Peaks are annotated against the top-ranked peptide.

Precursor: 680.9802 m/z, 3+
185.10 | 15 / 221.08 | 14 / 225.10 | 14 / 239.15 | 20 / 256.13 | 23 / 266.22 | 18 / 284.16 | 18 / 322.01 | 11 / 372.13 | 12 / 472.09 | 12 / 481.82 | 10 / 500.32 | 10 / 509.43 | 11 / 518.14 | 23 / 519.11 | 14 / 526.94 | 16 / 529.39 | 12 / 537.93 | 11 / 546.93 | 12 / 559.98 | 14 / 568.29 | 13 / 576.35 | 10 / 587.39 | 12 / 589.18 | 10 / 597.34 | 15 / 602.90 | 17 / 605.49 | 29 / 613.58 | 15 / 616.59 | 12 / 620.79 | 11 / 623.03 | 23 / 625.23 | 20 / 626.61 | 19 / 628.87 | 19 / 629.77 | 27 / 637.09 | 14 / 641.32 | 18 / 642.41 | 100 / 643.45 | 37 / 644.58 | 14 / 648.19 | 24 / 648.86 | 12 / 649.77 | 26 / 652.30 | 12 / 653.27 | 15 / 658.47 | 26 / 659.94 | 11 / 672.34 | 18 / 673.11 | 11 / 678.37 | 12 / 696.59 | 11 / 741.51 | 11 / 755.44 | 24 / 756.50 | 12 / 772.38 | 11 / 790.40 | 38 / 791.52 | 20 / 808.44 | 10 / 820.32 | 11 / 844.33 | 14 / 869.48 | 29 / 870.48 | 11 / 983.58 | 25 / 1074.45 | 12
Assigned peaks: [(284.16, "y2"), (518.14, "y4"), (256.13, "b2"), (642.41, "b6"), (755.44, "b7"), (869.48, "b8"), (983.58, "b9"), (500.32, "y4-H2O"), (772.38, "y7-H3PO4"), (537.93, "y10-H3PO4^2"), (239.15, "b2-NH3"), (643.45, "b6 iso1"), (756.50, "b7 iso1")]
Peptide: VRPSSDLNNSTGQS[+79.9663]PHHK
Assignment confidence: toss-up, 55%
Other candidates: VRPSSDLNNS[+79.9663]TGQSPHHK, long shot, 25%; VRPSSDLNNST[+79.9663]GQSPHHK, long shot, 15%
These differ only in where the modification sits.
Source protein: MAP/microtubule affinity-regulating kinase 3 (MARK3, P27448) | Neutral mass: 2039.919 Da

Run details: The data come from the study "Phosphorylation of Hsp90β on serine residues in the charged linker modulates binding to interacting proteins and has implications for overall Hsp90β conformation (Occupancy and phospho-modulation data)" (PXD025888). This one is from Homo sapiens. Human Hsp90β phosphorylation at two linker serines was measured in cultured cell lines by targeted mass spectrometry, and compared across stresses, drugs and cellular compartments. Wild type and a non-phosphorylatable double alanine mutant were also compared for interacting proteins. MS/MS acquired on Orbitrap Fusion. Low-resolution MS/MS; allow 0.5 m/z on fragment masses.